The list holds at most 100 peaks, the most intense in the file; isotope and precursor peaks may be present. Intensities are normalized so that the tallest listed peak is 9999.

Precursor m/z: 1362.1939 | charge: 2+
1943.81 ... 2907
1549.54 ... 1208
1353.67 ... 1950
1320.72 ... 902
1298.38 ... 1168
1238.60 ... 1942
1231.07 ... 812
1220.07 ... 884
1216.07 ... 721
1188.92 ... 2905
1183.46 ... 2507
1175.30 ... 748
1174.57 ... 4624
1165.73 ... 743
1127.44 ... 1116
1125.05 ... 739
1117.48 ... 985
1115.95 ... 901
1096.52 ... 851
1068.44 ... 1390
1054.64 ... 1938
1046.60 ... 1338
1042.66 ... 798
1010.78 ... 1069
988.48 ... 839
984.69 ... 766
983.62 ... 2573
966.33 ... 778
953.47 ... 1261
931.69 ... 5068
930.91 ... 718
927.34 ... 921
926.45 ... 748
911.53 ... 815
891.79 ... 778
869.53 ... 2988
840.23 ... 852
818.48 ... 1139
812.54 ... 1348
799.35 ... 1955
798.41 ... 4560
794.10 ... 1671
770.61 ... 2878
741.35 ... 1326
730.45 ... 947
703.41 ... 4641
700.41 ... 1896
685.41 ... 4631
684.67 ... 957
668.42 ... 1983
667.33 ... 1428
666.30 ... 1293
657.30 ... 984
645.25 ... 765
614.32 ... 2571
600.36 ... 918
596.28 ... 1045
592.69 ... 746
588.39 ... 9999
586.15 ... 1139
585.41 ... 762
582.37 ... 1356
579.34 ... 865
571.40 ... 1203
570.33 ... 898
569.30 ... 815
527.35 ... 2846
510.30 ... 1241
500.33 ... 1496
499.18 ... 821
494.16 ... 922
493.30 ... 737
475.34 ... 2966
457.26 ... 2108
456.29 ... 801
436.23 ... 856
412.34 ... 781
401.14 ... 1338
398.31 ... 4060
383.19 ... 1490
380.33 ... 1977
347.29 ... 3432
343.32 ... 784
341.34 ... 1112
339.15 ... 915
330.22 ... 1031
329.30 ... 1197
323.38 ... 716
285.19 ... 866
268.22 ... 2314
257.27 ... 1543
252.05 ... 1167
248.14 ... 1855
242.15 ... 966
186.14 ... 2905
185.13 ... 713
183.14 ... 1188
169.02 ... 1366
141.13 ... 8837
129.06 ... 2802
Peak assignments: 588.39 y5, 931.69 y8, 703.41 y6, 685.41 b6, 1174.57 y11, 798.41 b7, 398.31 b3, 347.29 y3, 869.53 b8, 475.34 y4, 527.35 b4, 129.06 y1-H2O, 983.62 b9, 614.32 b5, 268.22 b2-NH3, 668.42 b6-NH3, 380.33 b3-H2O, 799.35 b7 isotope, 1238.60 b23²⁺, 1054.64 b10, 248.14 y2, 257.27 a2, 667.33 b6-H2O, 1046.60 y9, 953.47 b18²⁺, 510.30 b4-NH3, 571.40 y5-NH3, 329.30 y3-H2O, 818.48 y7, 596.28 b5-H2O, 1320.72 b12, 1220.07 y23²⁺, 285.19 b2, 984.69 b9 isotope, 645.25 y12²⁺, 1165.73 b11-H2O, 1125.05 b21²⁺
Leading candidate: K[Carbamidomethyl]VLESAIANAEHNDGADIDDLKVTK (70%); or [Carbamidomethyl]-KVLESAIANAEHNDGADIDDLKVTK (5%)
Observed mass: 2722.373 Da

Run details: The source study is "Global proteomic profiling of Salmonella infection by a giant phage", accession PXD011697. Sample source (organism): Salmonella phage SPN3US. Sample conditions: material: cells; medium: M9CA medium with glucose. The enzyme used for digestion was trypsin. MS used: Orbitrap Fusion Lumos. MS2 resolution: low (0.5 m/z tolerance).